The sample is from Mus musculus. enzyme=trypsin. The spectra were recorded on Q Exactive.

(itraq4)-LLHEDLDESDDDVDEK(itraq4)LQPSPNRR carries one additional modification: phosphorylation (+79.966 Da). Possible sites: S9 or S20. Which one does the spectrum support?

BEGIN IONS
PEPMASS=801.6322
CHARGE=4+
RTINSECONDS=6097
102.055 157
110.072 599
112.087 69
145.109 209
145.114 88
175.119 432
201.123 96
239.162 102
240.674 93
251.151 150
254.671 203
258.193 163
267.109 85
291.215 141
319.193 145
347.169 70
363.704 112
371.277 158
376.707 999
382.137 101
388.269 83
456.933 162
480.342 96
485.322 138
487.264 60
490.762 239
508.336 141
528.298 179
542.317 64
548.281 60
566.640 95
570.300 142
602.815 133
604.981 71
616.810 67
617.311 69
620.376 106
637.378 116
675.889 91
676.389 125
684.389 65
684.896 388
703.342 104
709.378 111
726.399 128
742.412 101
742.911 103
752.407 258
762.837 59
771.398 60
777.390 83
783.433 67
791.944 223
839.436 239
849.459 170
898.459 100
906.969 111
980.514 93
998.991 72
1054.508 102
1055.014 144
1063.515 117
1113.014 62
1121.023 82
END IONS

The modification is on S9: (itraq4)-LLHEDLDES(ph)DDDVDEK(itraq4)LQPSPNRR. The signal assigned to y12+++ at 528.298, y10++ at 684.896 and y12++ at 791.944 is compatible with S9 and not with S20.

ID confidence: 99%
Fragment annotation: 175.119 (y1+), 542.317 (y4+), 726.399 (y6+), 363.704 (y6++), 620.376 (y9++), 684.896 (y10++), 456.933 (y10+++), 742.412 (y11++), 791.944 (y12++), 528.298 (y12+++), 849.459 (y13++), 566.640 (y13+++), 906.969 (y14++), 604.981 (y14+++), 258.193 (b1+), 371.277 (b2+), 508.336 (b3+), 254.671 (b3++), 637.378 (b4+), 319.193 (b4++), 752.407 (b5+), 376.707 (b5++), 980.514 (b7+), 490.762 (b7++), 709.378 (y6-NH3+), 675.889 (y10-H2O++), 676.389 (y10-NH3++), 783.433 (y12-NH3++), 898.459 (y14-NH3++), 998.991 (y16-H3PO4++), 1063.515 (y17-H3PO4++), 1121.023 (y18-H3PO4++), 480.342 (a3+), 251.151 (LH internal), 267.109 (HE internal), 382.137 (HED internal), 102.055 (immonium E), 110.072 (immonium H), 112.087 (immonium R-NH3), 145.109 (cleaved tag), 742.911 (y11++ isotope)